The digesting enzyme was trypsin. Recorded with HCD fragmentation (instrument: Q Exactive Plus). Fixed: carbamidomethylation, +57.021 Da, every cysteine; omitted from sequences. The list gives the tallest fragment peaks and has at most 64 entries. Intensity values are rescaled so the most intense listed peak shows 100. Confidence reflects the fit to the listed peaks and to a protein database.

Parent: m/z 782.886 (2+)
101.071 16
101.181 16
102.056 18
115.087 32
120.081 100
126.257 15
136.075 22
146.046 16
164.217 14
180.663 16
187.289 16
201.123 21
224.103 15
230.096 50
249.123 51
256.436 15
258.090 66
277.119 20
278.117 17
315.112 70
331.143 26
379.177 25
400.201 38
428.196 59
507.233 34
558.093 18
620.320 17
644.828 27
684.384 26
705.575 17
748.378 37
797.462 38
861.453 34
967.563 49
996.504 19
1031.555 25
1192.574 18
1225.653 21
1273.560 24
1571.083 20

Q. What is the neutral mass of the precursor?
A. 1563.757 Da, the result of (m/z minus 1.00728) times 2.

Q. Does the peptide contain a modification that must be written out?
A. Yes, specifically oxidation on M12.

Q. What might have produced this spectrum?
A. FEPCGLIQLQGM[Oxidation]R, 99%

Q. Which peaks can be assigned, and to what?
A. y3 (379.177); y4 (507.233); y5 (620.320); y6 (748.378); y7 (861.453); y9 (1031.555); y11^2 (644.828); b2 (277.119); y6-CH4SO (684.384); y7-CH4SO (797.462); y9-CH4SO (967.563); a2 (249.123); int(PCG) (315.112); int(CGL) (331.143); int(PCGL) (428.196); Imm-Q (101.071); Imm-E (102.056); Imm-F (120.081)

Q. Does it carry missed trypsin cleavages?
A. None.

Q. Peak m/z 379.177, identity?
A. The ion y3 accounts for m/z 379.177: the last 3 residues (GMR), charge 1+.

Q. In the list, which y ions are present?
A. y3, y4, y5, y6, y7, y9 and y11.